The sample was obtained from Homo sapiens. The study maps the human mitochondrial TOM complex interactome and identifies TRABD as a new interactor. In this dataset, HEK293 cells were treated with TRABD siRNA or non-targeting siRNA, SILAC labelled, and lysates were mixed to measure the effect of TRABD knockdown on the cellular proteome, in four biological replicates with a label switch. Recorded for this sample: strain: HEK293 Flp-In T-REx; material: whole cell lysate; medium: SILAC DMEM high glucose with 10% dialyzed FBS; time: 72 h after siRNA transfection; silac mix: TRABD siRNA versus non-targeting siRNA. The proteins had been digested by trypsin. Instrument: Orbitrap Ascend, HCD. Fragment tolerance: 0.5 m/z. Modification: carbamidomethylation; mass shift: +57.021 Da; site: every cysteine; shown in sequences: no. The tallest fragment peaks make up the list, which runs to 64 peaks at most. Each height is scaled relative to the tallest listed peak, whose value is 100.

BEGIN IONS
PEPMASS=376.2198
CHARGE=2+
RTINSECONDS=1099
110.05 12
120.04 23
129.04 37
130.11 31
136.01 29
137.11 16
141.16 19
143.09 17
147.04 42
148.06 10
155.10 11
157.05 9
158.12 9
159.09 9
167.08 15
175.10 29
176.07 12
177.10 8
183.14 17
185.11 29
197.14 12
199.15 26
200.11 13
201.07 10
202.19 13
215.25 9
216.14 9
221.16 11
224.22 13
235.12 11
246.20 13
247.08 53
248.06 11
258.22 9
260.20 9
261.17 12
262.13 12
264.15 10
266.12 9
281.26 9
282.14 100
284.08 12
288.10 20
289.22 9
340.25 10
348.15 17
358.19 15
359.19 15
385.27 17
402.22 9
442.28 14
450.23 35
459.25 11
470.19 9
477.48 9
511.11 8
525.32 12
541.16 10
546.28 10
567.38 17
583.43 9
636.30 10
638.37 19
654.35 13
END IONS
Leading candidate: APLSTPR[+10.0083] [favoured]; LSGSFLK [outside chance]
Another sequence also explains some of the peaks.
Fragment ions, assuming the first: 282.14 y2 or b3, 185.11 y1, 141.16 a2, 567.38 b6, 167.08 y1-H2O, 264.15 b3-H2O or y2-H2O, 583.43 y5, 470.19 y4 or b5